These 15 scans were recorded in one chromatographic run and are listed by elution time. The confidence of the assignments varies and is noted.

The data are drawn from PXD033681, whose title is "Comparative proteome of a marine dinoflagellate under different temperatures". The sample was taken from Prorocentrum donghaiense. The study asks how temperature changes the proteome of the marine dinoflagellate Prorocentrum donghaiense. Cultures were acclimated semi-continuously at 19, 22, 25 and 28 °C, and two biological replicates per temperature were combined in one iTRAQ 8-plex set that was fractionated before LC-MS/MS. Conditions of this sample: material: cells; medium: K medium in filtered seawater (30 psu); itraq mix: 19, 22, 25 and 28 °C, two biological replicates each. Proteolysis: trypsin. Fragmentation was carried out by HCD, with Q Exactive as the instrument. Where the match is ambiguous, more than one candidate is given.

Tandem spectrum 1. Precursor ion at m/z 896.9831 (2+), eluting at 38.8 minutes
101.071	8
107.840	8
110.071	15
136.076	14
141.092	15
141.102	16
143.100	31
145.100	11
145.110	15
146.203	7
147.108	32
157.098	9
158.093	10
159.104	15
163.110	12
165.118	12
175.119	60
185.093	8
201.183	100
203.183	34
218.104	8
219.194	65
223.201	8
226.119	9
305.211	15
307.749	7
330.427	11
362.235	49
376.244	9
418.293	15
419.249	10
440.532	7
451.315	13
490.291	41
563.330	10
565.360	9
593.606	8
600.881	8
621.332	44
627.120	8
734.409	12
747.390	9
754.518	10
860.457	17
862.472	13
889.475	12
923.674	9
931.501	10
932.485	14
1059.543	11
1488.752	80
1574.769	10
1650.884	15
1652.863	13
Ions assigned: 175.119 y1; 860.457 y8; 931.501 y9; 1059.543 y10; 362.235 b1; 419.249 b2; 490.291 b3; 621.332 b4; 734.409 b5; 862.472 b6; 158.093 y1-17; 101.071 imm Q; 305.211 cleaved tag
Matches: {"(+304.21)-GGAMIQALQGQTGTR": "very strong, 99%"}
Share of listed intensity explained: 30%

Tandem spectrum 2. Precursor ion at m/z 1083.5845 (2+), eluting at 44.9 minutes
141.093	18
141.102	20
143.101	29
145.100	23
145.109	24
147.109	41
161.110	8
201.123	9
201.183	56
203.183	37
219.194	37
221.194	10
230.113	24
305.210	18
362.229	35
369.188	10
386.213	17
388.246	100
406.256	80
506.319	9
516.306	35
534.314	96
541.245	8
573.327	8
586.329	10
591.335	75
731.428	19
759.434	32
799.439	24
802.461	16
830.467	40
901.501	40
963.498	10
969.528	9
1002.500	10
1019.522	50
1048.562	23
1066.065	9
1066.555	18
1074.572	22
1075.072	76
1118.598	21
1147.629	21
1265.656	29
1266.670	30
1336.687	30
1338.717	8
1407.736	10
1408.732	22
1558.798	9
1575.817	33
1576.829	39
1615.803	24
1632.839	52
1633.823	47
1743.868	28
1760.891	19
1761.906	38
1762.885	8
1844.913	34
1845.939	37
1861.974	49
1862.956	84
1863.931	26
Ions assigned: 230.113 y2; 386.213 y3; 586.329 y5; 799.439 y8; 1019.522 y10; 1118.598 y11; 1265.656 y12; 1336.687 y13; 1407.736 y14; 1575.817 y16; 1632.839 y17; 1760.891 y18; 406.256 b1; 534.314 b2; 591.335 b3; 759.434 b5; 830.467 b6; 901.501 b7; 1048.562 b8; 1147.629 b9; 369.188 y3-17; 1002.500 y10-17; 1558.798 y16-17; 1615.803 y17-17; 1743.868 y18-17; 516.306 b2-18; 573.327 b3-18; 506.319 a2; 731.428 a5; 1074.572 precursor-18^2; 1075.072 precursor-17^2; 201.123 VT internal; 305.210 cleaved tag; 1576.829 y16 M+1; 1761.906 y18 M+1
Matches: {"(+304.21)-TQGPAAAFVGYGGVTVRPN": "very strong, 99%"}
Share of listed intensity explained: 56%

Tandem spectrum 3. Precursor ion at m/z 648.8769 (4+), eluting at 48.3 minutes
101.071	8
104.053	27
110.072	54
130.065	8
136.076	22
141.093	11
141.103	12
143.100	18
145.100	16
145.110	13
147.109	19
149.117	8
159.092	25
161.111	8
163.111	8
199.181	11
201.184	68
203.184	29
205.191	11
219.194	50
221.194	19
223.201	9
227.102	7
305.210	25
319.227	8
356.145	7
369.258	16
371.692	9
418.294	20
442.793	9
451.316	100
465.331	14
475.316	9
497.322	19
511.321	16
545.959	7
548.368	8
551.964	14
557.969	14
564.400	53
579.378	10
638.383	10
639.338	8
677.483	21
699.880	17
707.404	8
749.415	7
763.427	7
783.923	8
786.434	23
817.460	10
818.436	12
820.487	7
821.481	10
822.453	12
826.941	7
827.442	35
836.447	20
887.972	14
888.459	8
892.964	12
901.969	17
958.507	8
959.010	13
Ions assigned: 451.316 y1; 564.400 y2; 677.483 y3; 786.434 y11^2; 369.258 b1^2; 442.793 b2^2; 511.321 b3^2; 699.880 b6^2; 749.415 b7^2; 836.447 b9^2; 557.969 b9^3; 901.969 b10^2; 958.507 b11^2; 639.338 b11^3; 783.923 b8-18^2; 827.442 b9-18^2; 892.964 b10-18^2; 104.053 imm M; 110.072 imm H; 305.210 cleaved tag; 959.010 b11^2 M+1
Matches: {"(+304.21)-K(+304.21)FHPEEVSSMILLK(+304.21) plus a sodium ion in place of a proton (+21.982 Da), site not determined": "strong, 90%"}

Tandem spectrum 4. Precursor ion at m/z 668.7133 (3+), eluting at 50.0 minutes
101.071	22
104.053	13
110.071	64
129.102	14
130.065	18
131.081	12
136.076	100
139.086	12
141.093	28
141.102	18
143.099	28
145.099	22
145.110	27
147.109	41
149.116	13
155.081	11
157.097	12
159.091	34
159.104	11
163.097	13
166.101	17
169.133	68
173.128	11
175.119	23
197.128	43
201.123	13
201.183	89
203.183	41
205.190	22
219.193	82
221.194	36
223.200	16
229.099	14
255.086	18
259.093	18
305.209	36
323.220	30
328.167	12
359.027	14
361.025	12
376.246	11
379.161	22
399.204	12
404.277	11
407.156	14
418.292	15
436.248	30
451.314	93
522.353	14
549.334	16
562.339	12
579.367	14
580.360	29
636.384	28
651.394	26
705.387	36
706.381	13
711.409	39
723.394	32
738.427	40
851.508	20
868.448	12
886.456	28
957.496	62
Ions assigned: 451.314 y1; 580.360 y2; 651.394 y3; 738.427 y4; 851.508 y5; 436.248 b1; 549.334 b2; 723.394 b4; 886.456 b5; 957.496 b6; 562.339 y2-18; 705.387 b4-18; 868.448 b5-18; 104.053 imm M; 136.076 imm Y; 305.209 cleaved tag
Matches: {"(+304.21)-MLSSYAPVISAEK(+304.21)": "very strong, 99%"}
Share of listed intensity explained: 33%

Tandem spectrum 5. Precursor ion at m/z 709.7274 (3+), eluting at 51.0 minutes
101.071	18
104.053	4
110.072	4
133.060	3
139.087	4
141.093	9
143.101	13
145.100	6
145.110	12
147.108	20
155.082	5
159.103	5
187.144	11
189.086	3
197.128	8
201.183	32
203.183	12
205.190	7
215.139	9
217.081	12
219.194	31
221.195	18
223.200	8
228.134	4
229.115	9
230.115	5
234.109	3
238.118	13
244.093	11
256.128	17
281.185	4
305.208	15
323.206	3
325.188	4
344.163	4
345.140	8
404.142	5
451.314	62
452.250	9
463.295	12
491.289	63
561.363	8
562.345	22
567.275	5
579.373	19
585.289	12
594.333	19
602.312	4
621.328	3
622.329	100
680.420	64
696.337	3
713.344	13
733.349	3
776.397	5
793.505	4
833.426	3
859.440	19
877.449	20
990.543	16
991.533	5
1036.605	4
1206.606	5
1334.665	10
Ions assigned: 451.314 y1; 579.373 y2; 680.420 y3; 793.505 y4; 491.289 b1; 622.329 b2; 776.397 b4; 877.449 b5; 1206.606 b8; 1334.665 b9; 561.363 y2-18; 562.345 y2-17; 859.440 b5-18; 463.295 a1; 594.333 a2; 155.082 PG internal; 187.144 TL-28 internal; 189.086 TN(+0.98)-28 internal; 197.128 TL-18 internal; 215.139 TL internal; 217.081 TN(+0.98) internal; 230.115 TQ internal; 238.118 PGT-18 internal; 244.093 N(+0.98)Q internal; 256.128 PGT internal; 345.140 TN(+0.98)Q internal; 101.071 imm Q; 104.053 imm M
Matches: {"(+304.21)-WMPGTLTN(+0.98)QITQK(+304.21)": "strong, 95%"}
Share of listed intensity explained: 64%

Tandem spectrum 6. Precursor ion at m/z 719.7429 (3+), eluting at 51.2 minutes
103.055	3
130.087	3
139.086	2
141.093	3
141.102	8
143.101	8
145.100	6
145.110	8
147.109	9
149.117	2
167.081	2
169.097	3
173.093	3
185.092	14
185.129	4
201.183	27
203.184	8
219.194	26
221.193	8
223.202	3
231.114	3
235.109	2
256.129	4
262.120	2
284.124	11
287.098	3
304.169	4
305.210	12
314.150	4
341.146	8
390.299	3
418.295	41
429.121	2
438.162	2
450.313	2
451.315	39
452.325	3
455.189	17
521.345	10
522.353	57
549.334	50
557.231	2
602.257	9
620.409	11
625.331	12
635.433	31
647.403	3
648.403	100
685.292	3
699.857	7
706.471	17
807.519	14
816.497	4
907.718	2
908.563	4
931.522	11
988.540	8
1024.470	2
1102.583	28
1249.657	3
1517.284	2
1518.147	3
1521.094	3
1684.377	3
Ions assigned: 451.315 y1; 522.353 y2; 635.433 y3; 706.471 y4; 807.519 y5; 908.563 y6; 418.295 b1; 549.334 b2; 648.403 b3; 816.497 b5; 931.522 b6; 988.540 b7; 1102.583 b8; 1249.657 b9; 390.299 a1; 521.345 a2; 620.409 a3; 141.102 PA-28 internal; 169.097 PA internal; 173.093 TA internal; 185.129 AI internal; 231.114 MV internal; 284.124 PAD internal; 287.098 DGN internal; 341.146 PADG internal; 455.189 PADGN internal; 602.257 PADGNF internal; 305.210 cleaved tag
Matches: {"(+304.21)-IMVPADGNFTTAIAK(+304.21)": "very strong, 99%"}
Share of listed intensity explained: 72%

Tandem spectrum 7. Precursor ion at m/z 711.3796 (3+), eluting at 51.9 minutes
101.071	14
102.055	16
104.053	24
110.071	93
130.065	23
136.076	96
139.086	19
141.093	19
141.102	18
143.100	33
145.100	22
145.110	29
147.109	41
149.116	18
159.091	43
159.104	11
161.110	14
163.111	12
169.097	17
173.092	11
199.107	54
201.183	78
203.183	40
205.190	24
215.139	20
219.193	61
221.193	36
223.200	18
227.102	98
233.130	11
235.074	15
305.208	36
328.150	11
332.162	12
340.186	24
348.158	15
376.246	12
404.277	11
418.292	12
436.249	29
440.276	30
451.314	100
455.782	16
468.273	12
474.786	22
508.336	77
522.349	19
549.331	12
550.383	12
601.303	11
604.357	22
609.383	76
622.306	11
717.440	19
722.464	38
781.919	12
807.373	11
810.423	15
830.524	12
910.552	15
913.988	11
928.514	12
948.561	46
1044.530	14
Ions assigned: 451.314 y1; 508.336 y2; 609.383 y3; 722.464 y4; 948.561 y6; 474.786 y6^2; 807.373 b8; 169.097 b2-18; 601.303 b6-18; 328.150 TPE internal; 332.162 M(+15.99)LA internal; 340.186 PEI internal; 348.158 SM(+15.99)L internal; 102.055 imm E; 104.053 imm M; 136.076 imm Y; 305.208 cleaved tag
Matches: {"VSM(+15.99)LATMGYITPEITGK(+304.21)": "weak, 60%", "VSMLATM(+15.99)GYITPEITGK(+304.21)": "very weak, 20%", "VSM(+15.99)LATMGYITPELTGK(+304.21)": "very weak, 15%"}

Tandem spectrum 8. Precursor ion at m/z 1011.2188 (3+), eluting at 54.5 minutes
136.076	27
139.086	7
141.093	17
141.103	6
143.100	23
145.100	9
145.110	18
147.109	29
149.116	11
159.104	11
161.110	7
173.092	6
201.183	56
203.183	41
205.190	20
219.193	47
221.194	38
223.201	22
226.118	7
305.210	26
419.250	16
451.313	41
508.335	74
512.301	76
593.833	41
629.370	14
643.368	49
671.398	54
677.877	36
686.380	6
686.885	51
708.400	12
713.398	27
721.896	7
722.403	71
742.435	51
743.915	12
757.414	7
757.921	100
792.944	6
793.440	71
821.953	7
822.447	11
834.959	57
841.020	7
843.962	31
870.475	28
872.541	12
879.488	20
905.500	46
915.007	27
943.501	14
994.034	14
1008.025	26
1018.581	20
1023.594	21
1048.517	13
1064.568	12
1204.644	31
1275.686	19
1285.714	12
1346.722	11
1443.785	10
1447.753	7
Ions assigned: 451.313 y1; 508.335 y2; 671.398 y3; 742.435 y4; 905.500 y5; 1018.581 y6; 1204.644 y8; 1275.686 y9; 1346.722 y10; 136.076 imm Y; 305.210 cleaved tag
Matches: {"(+304.21)-GK(+304.21)GDYVQAAADAAGELYAYGK(+304.21) via the M+1 peak": "strong, 90%"}
Share of listed intensity explained: 23%

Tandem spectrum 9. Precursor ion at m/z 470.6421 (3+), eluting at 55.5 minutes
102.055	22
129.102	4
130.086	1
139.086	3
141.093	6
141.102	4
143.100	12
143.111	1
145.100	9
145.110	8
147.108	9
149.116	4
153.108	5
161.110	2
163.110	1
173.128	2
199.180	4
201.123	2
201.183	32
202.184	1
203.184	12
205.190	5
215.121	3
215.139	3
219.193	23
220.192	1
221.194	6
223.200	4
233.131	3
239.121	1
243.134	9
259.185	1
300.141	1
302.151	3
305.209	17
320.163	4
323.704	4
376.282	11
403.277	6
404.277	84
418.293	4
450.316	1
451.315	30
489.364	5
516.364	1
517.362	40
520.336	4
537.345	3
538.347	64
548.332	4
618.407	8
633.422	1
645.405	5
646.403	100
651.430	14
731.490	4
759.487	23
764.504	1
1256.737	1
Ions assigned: 451.315 y1; 418.293 b1; 517.362 b2; 646.403 b3; 759.487 b4; 489.364 a2; 618.407 a3; 731.490 a4; 102.055 imm E; 305.209 cleaved tag
Matches: {"(+304.21)-LVEIPTK(+304.21) via the M+2 peak": "weak, 40%", "(+304.21)-LVELPTK(+304.21) via the M+2 peak": "weak, 40%"}
Mass alone cannot separate the I and L versions.

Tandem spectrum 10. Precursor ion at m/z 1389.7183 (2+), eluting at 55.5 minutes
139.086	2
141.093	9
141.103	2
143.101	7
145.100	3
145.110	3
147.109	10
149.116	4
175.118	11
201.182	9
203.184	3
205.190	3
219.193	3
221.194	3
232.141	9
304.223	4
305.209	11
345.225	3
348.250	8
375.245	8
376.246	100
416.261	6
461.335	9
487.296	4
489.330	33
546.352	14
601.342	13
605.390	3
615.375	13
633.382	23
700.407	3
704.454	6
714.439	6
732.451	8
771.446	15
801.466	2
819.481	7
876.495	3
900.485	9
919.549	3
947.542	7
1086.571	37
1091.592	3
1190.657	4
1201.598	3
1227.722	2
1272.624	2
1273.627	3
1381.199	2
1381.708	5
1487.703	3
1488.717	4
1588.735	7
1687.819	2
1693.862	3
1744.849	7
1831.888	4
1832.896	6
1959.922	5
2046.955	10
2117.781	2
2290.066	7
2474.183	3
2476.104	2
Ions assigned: 175.118 y1; 232.141 y2; 345.225 y3; 416.261 y4; 487.296 y5; 601.342 y6; 700.407 y7; 771.446 y8; 900.485 y9; 1086.571 y10; 1201.598 y11; 1272.624 y12; 1487.703 y14; 1588.735 y15; 1687.819 y16; 1744.849 y17; 376.246 b1; 489.330 b2; 546.352 b3; 633.382 b4; 615.375 b4-18; 348.250 a1; 461.335 a2; 605.390 a4; 305.209 cleaved tag; 1273.627 y12 M+1; 1488.717 y14 M+1
Matches: {"(+304.21)-AIGSASGANGVTSQADWEAVNAALGR via the M+1 peak": "weak, 55%", "(+304.21)-AIGSASGAN(+0.98)GVTSQADWEAVNAALGR": "very weak, 30%"}
The extra dalton could be deamidation or an isotope peak.

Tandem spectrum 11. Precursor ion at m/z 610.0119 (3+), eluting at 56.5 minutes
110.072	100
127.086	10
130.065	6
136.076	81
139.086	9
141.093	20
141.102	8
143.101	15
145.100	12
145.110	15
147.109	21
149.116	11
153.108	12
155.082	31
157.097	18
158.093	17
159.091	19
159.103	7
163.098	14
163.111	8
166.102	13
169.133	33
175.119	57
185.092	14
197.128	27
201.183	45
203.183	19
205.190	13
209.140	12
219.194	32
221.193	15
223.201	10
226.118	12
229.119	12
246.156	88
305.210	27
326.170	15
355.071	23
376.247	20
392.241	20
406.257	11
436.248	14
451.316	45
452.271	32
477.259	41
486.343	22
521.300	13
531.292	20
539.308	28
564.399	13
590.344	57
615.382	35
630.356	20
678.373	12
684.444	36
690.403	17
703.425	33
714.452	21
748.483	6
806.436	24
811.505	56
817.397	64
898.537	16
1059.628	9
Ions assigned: 175.119 y1; 486.343 y4; 615.382 y5; 714.452 y6; 811.505 y7; 406.257 y7^2; 898.537 y8; 539.308 b2; 817.397 b4; 158.093 y1-17; 521.300 b2-18; 326.170 PVE internal; 136.076 imm Y
Matches: {"(+304.21)-FSYDLSPVEVVIR": "very strong, 99%"}
Share of listed intensity explained: 27%

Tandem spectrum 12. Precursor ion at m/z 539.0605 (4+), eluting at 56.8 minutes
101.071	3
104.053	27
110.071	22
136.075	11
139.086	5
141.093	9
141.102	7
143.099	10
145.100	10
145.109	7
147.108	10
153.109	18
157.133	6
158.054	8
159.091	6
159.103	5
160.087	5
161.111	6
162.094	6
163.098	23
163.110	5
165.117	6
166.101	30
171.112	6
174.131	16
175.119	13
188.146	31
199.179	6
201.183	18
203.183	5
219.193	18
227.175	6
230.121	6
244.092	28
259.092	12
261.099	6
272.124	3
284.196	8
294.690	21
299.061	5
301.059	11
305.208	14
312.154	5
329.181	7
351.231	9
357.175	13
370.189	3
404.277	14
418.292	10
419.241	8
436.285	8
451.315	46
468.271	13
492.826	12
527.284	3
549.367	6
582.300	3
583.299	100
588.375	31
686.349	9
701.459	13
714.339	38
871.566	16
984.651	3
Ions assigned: 451.315 y1; 588.375 y2; 294.690 y2^2; 701.459 y3; 351.231 y3^2; 871.566 y5; 436.285 y5^2; 468.271 b1; 583.299 b2; 714.339 b3; 686.349 a3; 171.112 VA internal; 199.179 II-28 internal; 227.175 II internal; 284.196 ALV internal; 357.175 VADA internal; 104.053 imm M; 110.071 imm H; 136.075 imm Y
Matches: {"(+304.21)-YN(+0.98)MVADALVGIIHK(+304.21)": "very strong, 98%"}
Share of listed intensity explained: 47%

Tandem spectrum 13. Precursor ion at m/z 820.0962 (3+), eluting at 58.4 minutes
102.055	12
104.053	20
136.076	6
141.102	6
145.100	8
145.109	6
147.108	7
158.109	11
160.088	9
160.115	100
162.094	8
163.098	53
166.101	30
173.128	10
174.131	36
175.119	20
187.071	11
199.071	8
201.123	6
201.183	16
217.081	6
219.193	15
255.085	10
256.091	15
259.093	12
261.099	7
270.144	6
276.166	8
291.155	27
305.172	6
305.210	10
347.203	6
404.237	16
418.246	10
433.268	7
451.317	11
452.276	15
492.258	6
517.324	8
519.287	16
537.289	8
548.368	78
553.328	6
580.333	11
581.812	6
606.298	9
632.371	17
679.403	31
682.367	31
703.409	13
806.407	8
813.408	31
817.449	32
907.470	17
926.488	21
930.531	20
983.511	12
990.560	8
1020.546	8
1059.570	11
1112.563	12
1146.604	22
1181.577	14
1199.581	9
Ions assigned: 175.119 y1; 276.166 y2; 347.203 y3; 418.246 y4; 519.287 y5; 632.371 y6; 703.409 y7; 817.449 y8; 930.531 y9; 1059.570 y10; 1146.604 y11; 452.276 b1; 553.328 b2; 682.367 b3; 1199.581 b8; 1181.577 b8-18; 102.055 imm E; 104.053 imm M; 305.210 cleaved tag
Matches: {"(+304.21)-FTEM(+15.99)LGEAISEINALTAATR": "strong, 90%"}
Share of listed intensity explained: 28%

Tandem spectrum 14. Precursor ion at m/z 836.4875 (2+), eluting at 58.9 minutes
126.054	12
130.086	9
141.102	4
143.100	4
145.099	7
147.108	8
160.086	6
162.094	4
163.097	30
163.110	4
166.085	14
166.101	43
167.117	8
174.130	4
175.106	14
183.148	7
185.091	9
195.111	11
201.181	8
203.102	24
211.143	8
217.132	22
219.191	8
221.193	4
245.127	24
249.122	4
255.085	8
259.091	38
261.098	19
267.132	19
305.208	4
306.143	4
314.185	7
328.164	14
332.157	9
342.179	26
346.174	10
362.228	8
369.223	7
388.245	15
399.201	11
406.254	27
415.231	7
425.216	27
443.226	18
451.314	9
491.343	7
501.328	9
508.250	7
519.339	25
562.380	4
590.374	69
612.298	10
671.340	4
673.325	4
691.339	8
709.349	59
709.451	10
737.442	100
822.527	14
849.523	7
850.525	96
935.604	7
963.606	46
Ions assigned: 166.085 y1; 267.132 y2; 612.298 y5; 709.349 y6; 406.254 b1; 519.339 b2; 590.374 b3; 737.442 b4; 850.525 b5; 963.606 b6; 249.122 y2-18; 691.339 y6-18; 501.328 b2-18; 491.343 a2; 562.380 a3; 709.451 a4; 822.527 a5; 167.117 PP-28 internal; 175.106 TT-28 internal; 183.148 LP-28 internal; 185.091 TT-18 internal; 195.111 PP internal; 203.102 TT internal; 211.143 LP internal; 217.132 PF-28 internal; 245.127 PF internal; 328.164 PFT-18 internal; 342.179 PPF internal; 346.174 PFT internal; 443.226 PPFT internal; 305.208 cleaved tag
Matches: {"(+304.21)-TLAFLLPPFTTF": "very strong, 99%"}
Share of listed intensity explained: 67%

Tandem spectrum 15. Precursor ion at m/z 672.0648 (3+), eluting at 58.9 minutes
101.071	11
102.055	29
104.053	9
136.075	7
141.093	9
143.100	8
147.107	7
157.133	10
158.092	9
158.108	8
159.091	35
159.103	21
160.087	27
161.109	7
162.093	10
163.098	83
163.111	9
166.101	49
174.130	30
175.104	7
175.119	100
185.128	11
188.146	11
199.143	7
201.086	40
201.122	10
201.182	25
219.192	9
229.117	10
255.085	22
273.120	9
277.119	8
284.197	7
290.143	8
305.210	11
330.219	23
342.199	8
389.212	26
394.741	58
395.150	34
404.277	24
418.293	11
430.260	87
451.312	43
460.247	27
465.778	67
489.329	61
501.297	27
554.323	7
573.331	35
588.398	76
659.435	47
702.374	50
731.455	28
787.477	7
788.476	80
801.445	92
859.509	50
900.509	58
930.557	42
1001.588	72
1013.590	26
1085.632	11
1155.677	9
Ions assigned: 175.119 y1; 418.293 b1; 489.329 b2; 659.435 b4; 788.476 b5; 859.509 b6; 158.092 y1-17; 102.055 imm E; 305.210 cleaved tag
Matches: {"(+304.21)-LAGLEAGIRFNPHRR via the M+3 peak": "moderate, 70%"}